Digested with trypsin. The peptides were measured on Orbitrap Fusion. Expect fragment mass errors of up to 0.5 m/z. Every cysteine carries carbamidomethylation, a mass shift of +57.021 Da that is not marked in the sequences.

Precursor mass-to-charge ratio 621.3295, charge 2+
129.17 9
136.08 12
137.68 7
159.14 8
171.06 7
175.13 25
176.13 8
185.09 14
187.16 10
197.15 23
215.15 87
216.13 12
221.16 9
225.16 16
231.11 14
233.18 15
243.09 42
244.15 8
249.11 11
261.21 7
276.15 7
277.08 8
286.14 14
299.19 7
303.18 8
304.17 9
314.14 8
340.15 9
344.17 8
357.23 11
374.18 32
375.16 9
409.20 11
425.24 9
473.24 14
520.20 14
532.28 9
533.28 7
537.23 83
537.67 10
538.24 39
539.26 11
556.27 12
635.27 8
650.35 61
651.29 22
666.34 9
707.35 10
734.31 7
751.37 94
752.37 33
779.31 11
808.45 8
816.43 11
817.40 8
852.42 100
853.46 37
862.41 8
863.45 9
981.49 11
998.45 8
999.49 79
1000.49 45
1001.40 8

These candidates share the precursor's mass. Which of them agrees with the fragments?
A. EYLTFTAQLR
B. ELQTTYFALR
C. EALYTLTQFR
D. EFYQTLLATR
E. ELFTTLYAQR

ELFTTLYAQR, option E. Matched b and y ions: 1 for A, 3 for B, 2 for C, 3 for D and 9 for E.

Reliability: 99%
Annotated peaks: imm Y (136.08), y1+ (175.13), a2+ (215.15), b2-H2O+ (225.16), b2+ (243.09), y2-NH3+ (286.14), y2+ (303.18), y3-NH3+ (357.23), y3+ (374.18), y3+ isotope (375.16), b4-H2O+ (473.24), y4-NH3+ (520.20), y4+ (537.23), y5+ (650.35), y5+ isotope (651.29), y6-NH3+ (734.31), y6+ (751.37), y6+ isotope (752.37), y7+ (852.42), y7+ isotope (853.46), y8-H2O+ (981.49), y8+ (999.49), y8+ isotope (1000.49)